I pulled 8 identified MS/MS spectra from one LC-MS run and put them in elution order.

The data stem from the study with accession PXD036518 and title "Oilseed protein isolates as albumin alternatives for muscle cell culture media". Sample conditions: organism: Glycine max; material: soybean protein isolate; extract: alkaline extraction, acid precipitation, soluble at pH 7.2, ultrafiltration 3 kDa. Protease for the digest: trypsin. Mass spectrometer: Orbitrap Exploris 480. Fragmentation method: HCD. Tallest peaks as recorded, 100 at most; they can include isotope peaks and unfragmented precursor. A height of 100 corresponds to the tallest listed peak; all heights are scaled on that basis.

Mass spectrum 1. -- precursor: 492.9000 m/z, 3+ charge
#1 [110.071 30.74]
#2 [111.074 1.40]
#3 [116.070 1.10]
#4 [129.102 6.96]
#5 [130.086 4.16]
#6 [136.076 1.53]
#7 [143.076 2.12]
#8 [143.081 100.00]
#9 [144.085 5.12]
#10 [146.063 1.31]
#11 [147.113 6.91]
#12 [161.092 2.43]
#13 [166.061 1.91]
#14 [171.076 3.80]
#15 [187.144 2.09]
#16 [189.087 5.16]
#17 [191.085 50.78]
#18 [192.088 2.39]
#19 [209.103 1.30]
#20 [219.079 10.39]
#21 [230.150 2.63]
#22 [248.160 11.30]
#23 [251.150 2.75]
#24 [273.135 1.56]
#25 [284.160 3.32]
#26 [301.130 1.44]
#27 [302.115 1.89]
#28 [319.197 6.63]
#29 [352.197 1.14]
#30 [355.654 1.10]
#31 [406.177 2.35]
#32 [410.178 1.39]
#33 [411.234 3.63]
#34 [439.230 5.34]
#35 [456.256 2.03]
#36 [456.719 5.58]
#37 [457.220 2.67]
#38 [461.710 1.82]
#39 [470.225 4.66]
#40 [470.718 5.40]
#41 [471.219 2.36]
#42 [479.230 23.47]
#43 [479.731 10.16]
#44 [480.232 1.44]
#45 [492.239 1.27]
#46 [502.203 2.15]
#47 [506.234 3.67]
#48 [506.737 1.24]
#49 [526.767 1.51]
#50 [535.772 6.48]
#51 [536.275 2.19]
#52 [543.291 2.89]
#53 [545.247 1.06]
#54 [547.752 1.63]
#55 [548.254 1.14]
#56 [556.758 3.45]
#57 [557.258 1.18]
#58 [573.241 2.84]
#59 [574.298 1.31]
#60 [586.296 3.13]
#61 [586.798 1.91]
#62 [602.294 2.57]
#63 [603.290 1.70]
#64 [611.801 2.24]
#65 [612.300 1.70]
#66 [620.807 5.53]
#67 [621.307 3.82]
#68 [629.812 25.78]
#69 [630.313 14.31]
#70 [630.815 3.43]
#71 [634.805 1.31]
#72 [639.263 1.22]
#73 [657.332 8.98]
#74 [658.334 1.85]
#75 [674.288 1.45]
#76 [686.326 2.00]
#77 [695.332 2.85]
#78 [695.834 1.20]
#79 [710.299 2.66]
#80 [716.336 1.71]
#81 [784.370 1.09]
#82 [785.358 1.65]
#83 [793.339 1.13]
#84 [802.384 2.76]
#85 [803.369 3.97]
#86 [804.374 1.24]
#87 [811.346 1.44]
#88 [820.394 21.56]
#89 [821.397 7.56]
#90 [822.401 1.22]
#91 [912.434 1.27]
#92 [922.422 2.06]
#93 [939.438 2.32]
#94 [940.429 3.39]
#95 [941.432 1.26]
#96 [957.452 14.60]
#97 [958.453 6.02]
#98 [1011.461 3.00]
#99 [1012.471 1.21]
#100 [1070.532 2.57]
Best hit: SMSTIHYNSHATK - confident
Modifications: none; Monoisotopic mass: 1475.6827 Da; Bonds covered: 12 of 12; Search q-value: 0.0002
Annotation: 191.085 = a2, 110.071 = Imm-H, 629.812 = y11 2+, 479.230 = y8 2+, 820.394 = y7, 957.452 = y8, 630.313 = y11 2+ iso1, 248.160 = y2, 219.079 = b2, 479.731 = y8 2+ iso1, 657.332 = y6, 821.397 = y7 iso1, 129.102 = y1-H2O, 147.113 = y1, 319.197 = y3, 535.772 = y9 2+, 958.453 = y8 iso1, 620.807 = y11-H2O 2+, 470.718 = y8-NH3 2+, 439.230 = y4-NH3, 189.087 = int ST, 470.225 = y8-H2O 2+, 130.086 = y1-NH3, 803.369 = y7-NH3, 621.307 = y11-H2O 2+ iso1, 171.076 = int ST-H2O, 630.815 = y11 2+ iso2, 940.429 = y8-NH3, 586.296 = y10 2+, 543.291 = y5, 695.332 = y12 2+, 802.384 = y7-H2O, 251.150 = int IH, 230.150 = y2-H2O, 1070.532 = y9, 161.092 = int ST-CO, 192.088 = a2 iso1, 471.219 = y8-NH3 2+ iso1, 939.438 = y8-H2O, 536.275 = y9 2+ iso1, 502.203 = int HYNS, 456.256 = y4, 686.326 = y12-H2O 2+, 586.798 = y10 2+ iso1, 658.334 = y6 iso1, 273.135 = int HY-CO, 136.076 = Imm-Y, 526.767 = y9-H2O 2+, 480.232 = y8 2+ iso2, 301.130 = int HY, 111.074 = Imm-H iso1, 410.178 = int NSHA, 209.103 = int HA, 941.432 = y8-NH3 iso1, 804.374 = y7-NH3 iso1, 822.401 = y7 iso2, 695.834 = y12 2+ iso1, 352.197 = int TIH, 116.070 = y2-NH3 2+

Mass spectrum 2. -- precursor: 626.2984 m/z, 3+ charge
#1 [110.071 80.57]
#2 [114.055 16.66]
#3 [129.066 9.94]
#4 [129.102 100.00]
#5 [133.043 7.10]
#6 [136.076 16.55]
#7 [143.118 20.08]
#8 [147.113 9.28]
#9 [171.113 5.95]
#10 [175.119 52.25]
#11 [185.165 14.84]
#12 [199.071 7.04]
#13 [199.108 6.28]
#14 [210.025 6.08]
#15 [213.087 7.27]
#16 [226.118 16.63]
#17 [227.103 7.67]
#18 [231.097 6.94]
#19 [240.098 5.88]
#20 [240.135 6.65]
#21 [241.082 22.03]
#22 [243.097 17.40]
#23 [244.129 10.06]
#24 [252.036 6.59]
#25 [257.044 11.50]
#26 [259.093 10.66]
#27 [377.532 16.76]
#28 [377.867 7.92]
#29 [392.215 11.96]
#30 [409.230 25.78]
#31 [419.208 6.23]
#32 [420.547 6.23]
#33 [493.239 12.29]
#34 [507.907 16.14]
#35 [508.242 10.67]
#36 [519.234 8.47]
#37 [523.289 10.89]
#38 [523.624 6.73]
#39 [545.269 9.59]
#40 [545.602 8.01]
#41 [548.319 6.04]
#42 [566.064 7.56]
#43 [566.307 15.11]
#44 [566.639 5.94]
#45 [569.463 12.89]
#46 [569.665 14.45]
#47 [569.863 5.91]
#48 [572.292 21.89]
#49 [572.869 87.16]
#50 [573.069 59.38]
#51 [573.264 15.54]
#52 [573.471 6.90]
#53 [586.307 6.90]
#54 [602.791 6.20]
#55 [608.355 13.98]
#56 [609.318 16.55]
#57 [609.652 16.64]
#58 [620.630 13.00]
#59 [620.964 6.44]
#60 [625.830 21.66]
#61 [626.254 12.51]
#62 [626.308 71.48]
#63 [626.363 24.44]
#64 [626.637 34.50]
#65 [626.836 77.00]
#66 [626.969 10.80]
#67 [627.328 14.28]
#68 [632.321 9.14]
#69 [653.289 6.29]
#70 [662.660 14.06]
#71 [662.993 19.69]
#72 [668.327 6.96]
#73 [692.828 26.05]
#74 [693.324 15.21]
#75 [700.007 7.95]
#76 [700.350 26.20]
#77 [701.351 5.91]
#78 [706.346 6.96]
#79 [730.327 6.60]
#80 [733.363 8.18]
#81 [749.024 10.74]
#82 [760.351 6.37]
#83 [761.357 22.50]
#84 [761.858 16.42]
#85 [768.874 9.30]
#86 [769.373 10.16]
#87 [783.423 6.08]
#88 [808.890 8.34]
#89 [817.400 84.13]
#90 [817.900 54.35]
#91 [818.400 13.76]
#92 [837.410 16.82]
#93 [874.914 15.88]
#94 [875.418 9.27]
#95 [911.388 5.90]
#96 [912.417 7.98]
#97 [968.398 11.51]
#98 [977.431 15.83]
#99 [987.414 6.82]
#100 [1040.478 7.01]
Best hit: (+42.01)-AELHYQQQHQYPHR - confident
Modifications: acetylation on the N-terminus; Monoisotopic mass: 1875.8765 Da; Bonds covered: 10 of 13; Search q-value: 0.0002; Protein's organism: Glycine max
Annotation: 110.071 = Imm-H, 175.119 = y1, 700.350 = y5, 692.828 = y10 2+, 409.230 = y3, 761.357 = y11 2+, 572.292 = y4, 243.097 = b2, 837.410 = y6, 114.055 = b1, 136.076 = Imm-Y, 761.858 = y11 2+ iso1, 507.907 = y11 3+, 693.324 = y10 2+ iso1, 493.239 = b4, 508.242 = y11 3+ iso1, 545.602 = y12 3+, 912.417 = b7, 1040.478 = b8, 419.208 = y6 2+, 701.351 = y5 iso1

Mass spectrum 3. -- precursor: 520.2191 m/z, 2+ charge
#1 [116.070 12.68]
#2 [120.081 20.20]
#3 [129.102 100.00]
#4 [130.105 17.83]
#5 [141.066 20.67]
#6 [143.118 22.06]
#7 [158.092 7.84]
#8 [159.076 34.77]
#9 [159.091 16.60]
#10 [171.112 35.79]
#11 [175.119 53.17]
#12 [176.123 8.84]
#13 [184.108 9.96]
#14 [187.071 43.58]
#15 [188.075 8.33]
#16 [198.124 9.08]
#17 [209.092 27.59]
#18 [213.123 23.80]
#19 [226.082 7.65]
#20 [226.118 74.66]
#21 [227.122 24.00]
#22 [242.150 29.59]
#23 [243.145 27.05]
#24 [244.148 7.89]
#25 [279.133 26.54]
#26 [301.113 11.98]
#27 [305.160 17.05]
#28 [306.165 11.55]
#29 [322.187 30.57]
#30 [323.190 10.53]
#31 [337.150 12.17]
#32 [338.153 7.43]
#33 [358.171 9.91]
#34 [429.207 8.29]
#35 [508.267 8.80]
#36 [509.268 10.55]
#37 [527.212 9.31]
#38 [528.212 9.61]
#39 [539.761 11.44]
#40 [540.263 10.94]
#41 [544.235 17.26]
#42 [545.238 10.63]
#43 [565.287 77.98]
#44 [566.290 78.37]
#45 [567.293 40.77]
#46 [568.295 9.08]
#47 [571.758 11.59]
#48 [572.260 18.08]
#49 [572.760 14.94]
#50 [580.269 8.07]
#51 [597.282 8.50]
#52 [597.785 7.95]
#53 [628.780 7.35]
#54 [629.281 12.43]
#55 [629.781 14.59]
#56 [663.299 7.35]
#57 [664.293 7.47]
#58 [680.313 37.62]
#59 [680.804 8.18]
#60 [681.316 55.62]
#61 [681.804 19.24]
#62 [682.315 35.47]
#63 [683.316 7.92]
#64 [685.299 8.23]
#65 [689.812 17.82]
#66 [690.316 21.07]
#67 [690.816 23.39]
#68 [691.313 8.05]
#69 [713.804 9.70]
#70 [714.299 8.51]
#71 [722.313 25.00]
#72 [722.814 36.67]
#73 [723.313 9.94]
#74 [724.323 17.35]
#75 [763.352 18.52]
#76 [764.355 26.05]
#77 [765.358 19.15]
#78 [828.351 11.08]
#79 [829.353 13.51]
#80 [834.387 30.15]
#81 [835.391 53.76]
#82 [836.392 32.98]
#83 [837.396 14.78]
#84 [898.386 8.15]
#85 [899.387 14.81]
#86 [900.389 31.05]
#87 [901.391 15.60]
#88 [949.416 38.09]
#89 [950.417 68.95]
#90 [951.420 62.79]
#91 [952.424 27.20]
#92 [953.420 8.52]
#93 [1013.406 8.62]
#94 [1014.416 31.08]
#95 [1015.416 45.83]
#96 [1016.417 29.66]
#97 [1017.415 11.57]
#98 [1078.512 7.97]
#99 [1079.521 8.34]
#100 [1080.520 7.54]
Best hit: (+42.01)-ASDGSEEFR - fairly confident
Modifications: acetylation on the N-terminus; Monoisotopic mass: 1038.4254 Da; Bonds covered: 4 of 8; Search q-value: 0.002
Annotation: 175.119 = y1, 322.187 = y2, 120.081 = Imm-F, 724.323 = y6, 305.160 = y2-NH3, 323.190 = y2 iso1, 176.123 = y1 iso1, 580.269 = y4, 158.092 = y1-NH3
Apparently also in the isolation window: IGENKDAM(+15.99)DGWFR, charge 3, m/z 518.90; its peaks: 171.112 = b2, 508.267 = y3, 565.287 = y4, 680.313 = y5, 898.386 = y7, 1013.406 = y8

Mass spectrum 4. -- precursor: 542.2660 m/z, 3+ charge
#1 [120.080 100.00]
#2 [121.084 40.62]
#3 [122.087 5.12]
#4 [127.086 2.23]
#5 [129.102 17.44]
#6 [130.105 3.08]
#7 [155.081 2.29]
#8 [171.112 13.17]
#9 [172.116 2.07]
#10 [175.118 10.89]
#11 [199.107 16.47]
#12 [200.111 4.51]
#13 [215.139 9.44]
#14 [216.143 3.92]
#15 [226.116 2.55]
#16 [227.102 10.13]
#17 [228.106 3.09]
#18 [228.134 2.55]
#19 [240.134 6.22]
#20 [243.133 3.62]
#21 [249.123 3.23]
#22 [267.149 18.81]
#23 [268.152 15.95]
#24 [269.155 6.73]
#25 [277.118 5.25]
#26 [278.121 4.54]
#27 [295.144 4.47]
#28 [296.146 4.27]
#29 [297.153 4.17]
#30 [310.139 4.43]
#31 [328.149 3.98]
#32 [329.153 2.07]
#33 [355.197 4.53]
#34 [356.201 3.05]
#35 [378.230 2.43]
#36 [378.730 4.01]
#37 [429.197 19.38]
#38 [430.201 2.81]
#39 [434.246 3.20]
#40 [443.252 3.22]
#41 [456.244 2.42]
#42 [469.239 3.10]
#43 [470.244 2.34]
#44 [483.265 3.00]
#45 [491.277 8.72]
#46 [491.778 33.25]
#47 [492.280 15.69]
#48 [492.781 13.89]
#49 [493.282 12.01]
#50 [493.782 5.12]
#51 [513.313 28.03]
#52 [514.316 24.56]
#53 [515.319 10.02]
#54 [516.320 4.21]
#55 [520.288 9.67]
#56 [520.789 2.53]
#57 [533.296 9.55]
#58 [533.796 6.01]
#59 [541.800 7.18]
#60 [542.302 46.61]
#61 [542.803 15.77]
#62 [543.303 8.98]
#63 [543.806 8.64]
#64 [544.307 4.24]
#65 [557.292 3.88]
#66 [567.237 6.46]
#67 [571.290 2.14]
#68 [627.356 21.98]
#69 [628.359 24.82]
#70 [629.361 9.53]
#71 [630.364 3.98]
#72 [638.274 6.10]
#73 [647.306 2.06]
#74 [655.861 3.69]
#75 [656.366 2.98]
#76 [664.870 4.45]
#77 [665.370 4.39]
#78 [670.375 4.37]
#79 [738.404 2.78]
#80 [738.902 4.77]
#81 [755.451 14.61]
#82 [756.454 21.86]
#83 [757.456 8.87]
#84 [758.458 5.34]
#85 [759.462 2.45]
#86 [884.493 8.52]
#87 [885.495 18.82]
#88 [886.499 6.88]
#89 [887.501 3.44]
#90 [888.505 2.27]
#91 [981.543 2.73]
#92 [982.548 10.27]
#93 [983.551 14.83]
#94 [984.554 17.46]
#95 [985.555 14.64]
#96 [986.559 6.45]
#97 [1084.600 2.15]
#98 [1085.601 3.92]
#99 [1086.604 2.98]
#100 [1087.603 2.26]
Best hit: M(+15.99)EKELINLATMC(+57.02)R - fairly confident
Modifications: oxidation on M1 and carbamidomethylation on C12; Monoisotopic mass: 1623.7783 Da; Bonds covered: 4 of 12; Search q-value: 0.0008
Annotation: 175.118 = y1, 567.237 = y4, 638.274 = y5, 647.306 = b5

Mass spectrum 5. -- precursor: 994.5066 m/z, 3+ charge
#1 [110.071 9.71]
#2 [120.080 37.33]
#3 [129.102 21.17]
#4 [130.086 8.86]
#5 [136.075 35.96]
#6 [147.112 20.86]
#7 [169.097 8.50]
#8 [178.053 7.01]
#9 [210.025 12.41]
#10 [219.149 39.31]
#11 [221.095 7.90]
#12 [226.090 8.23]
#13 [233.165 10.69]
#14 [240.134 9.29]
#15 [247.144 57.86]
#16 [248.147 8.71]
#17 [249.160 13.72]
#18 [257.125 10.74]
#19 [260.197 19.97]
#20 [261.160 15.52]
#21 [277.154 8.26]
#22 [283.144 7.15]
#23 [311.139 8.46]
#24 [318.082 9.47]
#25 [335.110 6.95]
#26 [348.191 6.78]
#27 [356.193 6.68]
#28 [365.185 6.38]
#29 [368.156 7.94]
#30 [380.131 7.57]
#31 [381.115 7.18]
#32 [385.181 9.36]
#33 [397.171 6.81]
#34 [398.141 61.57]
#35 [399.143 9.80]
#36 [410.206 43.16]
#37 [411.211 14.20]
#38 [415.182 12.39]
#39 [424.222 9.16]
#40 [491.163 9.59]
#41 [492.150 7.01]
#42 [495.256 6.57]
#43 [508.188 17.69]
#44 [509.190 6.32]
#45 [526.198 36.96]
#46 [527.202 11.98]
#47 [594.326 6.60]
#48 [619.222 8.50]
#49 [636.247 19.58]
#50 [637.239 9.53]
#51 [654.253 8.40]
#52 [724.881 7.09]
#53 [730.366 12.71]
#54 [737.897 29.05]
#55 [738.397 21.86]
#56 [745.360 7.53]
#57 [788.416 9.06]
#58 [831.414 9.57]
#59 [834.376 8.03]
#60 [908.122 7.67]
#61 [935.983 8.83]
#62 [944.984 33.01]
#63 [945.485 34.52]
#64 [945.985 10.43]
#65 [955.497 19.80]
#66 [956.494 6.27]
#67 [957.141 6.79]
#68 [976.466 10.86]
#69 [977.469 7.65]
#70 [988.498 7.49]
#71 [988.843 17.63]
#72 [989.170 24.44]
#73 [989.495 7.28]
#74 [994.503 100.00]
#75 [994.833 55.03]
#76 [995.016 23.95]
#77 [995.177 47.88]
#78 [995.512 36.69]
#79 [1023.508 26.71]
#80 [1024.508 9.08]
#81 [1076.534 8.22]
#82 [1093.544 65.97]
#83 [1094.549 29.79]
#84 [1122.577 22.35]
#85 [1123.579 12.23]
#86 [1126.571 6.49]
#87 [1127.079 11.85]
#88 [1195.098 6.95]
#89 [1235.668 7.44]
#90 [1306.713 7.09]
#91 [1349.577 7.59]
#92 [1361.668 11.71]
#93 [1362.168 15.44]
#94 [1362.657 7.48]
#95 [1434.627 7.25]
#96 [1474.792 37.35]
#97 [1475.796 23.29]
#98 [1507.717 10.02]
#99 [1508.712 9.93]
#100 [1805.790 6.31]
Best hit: IFFANHTYVPSETPAALVGYREEELK - confident
Modifications: none; Monoisotopic mass: 2980.4971 Da; Bonds covered: 13 of 25; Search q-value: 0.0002
Annotation: 994.503 = prec 3+, 1093.544 = b9, 994.833 = prec 3+ iso1, 1474.792 = y13, 120.080 = Imm-F, 136.075 = Imm-Y, 945.485 = y17 2+ iso1, 944.984 = y17 2+, 1094.549 = b9 iso1, 737.897 = y13 2+, 1023.508 = y8, 1475.796 = y13 iso1, 1122.577 = y9, 738.397 = y13 2+ iso1, 129.102 = y1-H2O, 147.112 = y1, 260.197 = y2, 261.160 = b2, 1362.168 = b24 2+ iso1, 730.366 = b6, 415.182 = int PSET, 1123.579 = y9 iso1, 1127.079 = y20 2+ iso1, 1361.668 = b24 2+, 976.466 = b8-H2O, 233.165 = a2, 945.985 = y17 2+ iso2, 1507.717 = b13, 1508.712 = b13 iso1, 110.071 = Imm-H, 831.414 = b7, 240.134 = int PAA, 1024.508 = y8 iso1, 788.416 = y14 2+, 130.086 = y1-NH3, 935.983 = y17-H2O 2+, 169.097 = int PA, 977.469 = b8-H2O iso1, 745.360 = b13-H2O 2+, 988.498 = prec-H2O 3+, 1235.668 = y10, 1306.713 = y11, 1195.098 = y21 2+, 1126.571 = y20 2+

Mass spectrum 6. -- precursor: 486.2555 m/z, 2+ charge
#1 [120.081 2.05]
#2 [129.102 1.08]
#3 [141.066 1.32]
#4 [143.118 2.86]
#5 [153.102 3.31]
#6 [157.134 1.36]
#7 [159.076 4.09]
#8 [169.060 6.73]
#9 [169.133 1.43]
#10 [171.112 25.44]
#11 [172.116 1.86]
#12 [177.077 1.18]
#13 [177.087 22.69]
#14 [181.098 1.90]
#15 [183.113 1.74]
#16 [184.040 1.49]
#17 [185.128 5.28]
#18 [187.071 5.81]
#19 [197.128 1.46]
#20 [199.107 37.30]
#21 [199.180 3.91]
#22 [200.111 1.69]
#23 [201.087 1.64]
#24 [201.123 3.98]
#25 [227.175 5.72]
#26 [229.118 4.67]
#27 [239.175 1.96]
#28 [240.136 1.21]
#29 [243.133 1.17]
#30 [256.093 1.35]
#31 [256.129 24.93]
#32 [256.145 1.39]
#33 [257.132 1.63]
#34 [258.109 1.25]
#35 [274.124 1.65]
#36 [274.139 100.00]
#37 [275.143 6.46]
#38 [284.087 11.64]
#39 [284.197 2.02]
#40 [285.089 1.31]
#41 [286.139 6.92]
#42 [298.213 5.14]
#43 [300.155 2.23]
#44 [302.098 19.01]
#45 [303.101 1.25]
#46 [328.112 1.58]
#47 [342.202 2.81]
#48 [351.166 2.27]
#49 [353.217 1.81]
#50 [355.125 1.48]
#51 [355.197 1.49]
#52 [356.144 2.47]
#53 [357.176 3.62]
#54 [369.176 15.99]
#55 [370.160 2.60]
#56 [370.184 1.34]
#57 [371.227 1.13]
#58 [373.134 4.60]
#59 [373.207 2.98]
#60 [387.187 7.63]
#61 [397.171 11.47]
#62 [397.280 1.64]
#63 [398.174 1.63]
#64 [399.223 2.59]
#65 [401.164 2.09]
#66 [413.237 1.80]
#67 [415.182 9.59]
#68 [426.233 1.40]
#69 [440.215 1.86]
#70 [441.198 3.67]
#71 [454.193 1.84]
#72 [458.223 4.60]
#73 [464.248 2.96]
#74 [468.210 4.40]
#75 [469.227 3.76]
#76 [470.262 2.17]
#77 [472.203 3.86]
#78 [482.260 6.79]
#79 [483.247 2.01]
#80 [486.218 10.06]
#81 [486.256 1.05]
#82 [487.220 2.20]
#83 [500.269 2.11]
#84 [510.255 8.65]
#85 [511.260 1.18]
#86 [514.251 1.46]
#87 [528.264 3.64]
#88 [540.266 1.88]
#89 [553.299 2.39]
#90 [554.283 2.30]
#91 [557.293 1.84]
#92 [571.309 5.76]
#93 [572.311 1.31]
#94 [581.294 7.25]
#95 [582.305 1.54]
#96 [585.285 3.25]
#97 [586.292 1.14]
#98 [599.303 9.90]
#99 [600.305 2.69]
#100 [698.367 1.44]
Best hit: TTAVPEPEK - fairly confident
Modifications: none; Monoisotopic mass: 970.4971 Da; Bonds covered: 4 of 8; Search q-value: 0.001
Annotation: 274.139 = b3, 256.129 = b3-H2O, 599.303 = b6, 581.294 = b6-H2O, 275.143 = b3 iso1, 571.309 = a6, 373.207 = b4, 600.305 = b6 iso1, 356.144 = int EPE, 300.155 = y5 2+, 470.262 = b5, 257.132 = b3-H2O iso1, 355.197 = b4-H2O, 698.367 = y6, 572.311 = a6 iso1, 129.102 = y1-H2O, 486.256 = prec 2+

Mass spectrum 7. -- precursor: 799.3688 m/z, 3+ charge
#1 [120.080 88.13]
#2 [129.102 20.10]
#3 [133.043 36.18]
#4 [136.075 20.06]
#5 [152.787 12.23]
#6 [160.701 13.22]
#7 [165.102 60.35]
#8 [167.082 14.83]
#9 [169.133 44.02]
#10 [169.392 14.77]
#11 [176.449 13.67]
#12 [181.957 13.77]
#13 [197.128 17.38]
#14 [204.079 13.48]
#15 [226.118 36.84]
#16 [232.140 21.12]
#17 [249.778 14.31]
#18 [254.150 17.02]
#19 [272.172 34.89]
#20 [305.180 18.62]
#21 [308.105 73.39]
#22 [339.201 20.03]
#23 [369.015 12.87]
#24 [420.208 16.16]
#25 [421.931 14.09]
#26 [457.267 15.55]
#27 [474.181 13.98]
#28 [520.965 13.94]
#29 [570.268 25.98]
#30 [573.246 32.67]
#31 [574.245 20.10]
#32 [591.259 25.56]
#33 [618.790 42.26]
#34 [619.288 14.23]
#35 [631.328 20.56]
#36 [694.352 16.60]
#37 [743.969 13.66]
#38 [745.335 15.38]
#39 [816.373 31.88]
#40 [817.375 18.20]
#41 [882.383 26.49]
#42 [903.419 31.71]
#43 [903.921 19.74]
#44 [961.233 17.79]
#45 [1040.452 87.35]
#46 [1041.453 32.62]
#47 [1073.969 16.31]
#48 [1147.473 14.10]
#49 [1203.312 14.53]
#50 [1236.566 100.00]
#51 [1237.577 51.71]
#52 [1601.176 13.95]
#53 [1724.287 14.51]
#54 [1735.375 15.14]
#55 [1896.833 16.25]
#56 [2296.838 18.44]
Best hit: FC(+57.02)PSVPGALC(+57.02)APVGTFEDADGTK - fairly confident
Modifications: carbamidomethylation on C2 and carbamidomethylation on C10; Monoisotopic mass: 2395.0824 Da; Bonds covered: 10 of 22; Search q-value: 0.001; Protein's organism: Glycine max
Annotation: 1236.566 = y12, 120.080 = Imm-F, 1040.452 = y10, 308.105 = b2, 1237.577 = y12 iso1, 169.133 = int VP-CO, 618.790 = y12 2+, 226.118 = int PGA, 133.043 = Imm-C(cam), 573.246 = b5-H2O, 1041.453 = y10 iso1, 816.373 = b8, 903.419 = y18 2+, 882.383 = y8, 570.268 = y11 2+, 591.259 = b5, 129.102 = y1-H2O, 574.245 = b5-H2O iso1, 339.201 = int PGAL, 903.921 = y18 2+ iso1, 305.180 = y3, 817.375 = b8 iso1, 197.128 = int VP, 254.150 = int VPG, 420.208 = y4, 745.335 = b7, 619.288 = y12 2+ iso1, 474.181 = b4-H2O

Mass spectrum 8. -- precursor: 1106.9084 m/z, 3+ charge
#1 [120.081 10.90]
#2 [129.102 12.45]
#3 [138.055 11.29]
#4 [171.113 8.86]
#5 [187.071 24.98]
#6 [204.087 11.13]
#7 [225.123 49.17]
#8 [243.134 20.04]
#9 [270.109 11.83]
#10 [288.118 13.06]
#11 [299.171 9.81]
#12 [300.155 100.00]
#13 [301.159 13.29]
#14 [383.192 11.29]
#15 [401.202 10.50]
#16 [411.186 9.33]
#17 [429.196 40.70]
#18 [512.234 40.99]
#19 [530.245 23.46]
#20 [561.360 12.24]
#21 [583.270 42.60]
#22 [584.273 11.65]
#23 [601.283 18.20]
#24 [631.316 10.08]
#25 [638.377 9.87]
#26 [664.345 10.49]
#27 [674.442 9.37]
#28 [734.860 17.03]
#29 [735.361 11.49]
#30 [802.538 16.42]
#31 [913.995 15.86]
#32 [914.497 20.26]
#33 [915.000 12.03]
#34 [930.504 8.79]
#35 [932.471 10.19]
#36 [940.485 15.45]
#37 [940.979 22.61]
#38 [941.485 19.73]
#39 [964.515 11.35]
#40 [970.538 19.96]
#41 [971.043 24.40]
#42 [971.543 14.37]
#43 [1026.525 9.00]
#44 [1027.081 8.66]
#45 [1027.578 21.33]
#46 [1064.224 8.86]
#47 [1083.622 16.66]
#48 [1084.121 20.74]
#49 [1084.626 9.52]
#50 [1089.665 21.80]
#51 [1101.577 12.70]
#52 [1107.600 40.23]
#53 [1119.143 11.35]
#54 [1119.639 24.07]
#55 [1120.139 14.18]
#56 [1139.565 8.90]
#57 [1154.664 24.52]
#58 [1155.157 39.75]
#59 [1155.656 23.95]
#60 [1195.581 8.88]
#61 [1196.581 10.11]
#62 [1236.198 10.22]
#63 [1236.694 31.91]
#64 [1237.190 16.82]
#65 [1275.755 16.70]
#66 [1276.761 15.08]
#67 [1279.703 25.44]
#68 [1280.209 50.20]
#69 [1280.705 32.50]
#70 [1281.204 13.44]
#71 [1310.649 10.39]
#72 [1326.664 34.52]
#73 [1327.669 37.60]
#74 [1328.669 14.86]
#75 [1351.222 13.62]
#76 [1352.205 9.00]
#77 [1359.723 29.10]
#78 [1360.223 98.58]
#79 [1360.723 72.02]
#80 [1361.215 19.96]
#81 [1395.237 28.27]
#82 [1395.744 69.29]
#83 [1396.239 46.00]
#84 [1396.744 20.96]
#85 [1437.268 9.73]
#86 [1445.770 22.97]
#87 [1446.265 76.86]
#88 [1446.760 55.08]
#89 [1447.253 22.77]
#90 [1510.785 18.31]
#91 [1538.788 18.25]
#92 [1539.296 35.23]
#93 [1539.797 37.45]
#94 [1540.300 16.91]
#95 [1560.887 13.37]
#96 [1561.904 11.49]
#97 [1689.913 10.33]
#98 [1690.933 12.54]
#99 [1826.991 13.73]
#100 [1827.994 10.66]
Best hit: (+42.01)-SLGETAC(+57.02)SYAALILHEDGISVTADKISTLLK - confident
Modifications: acetylation on the N-terminus and carbamidomethylation on C7; Monoisotopic mass: 3317.7065 Da; Bonds covered: 20 of 30; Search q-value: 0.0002; Protein's organism: Glycine max
Annotation: 300.155 = b3, 1446.265 = y27 2+ iso1, 1395.744 = y26 2+ iso1, 1446.760 = y27 2+ iso2, 1280.209 = y24 2+ iso1, 225.123 = b2-H2O, 1396.239 = y26 2+ iso2, 583.270 = b6-H2O, 512.234 = b5-H2O, 429.196 = b4, 1155.157 = y22 2+ iso1, 1539.797 = y29 2+ iso2, 1539.296 = y29 2+ iso1, 1280.705 = y24 2+ iso2, 1359.723 = y25 2+, 1395.237 = y26 2+, 1279.703 = y24 2+, 187.071 = int GE, 1154.664 = y22 2+, 971.043 = y18 2+ iso1, 1119.639 = y21 2+ iso1, 1155.656 = y22 2+ iso2, 530.245 = b5, 1445.770 = y27 2+, 1447.253 = y27 2+ iso3, 1089.665 = y10, 1396.744 = y26 2+ iso3, 1084.121 = y20 2+ iso1, 914.497 = y17 2+ iso1, 243.134 = b2, 970.538 = y18 2+, 1538.788 = y29 2+, 601.283 = b6, 1540.300 = y29 2+ iso3, 1275.755 = y12, 1083.622 = y20 2+, 802.538 = y7, 913.995 = y17 2+, 1276.761 = y12 iso1, 971.543 = y18 2+ iso2, 1120.139 = y21 2+ iso2, 1826.991 = y17, 1351.222 = y25-NH3 2+, 1281.204 = y24 2+ iso3, 1560.887 = y15, 301.159 = b3 iso1, 288.118 = int GET, 129.102 = y1-H2O, 561.360 = y5, 915.000 = y17 2+ iso2, 270.109 = int GET-H2O, 584.273 = b6-H2O iso1, 1561.904 = y15 iso1, 1119.143 = y21 2+, 1827.994 = y17 iso1, 401.202 = a4, 1689.913 = y16, 1236.198 = y23 2+, 638.377 = y12 2+, 1437.268 = y27-NH3 2+, 1084.626 = y20 2+ iso2, 674.442 = y6, 411.186 = b4-H2O, 171.113 = int LG, 1027.081 = y19 2+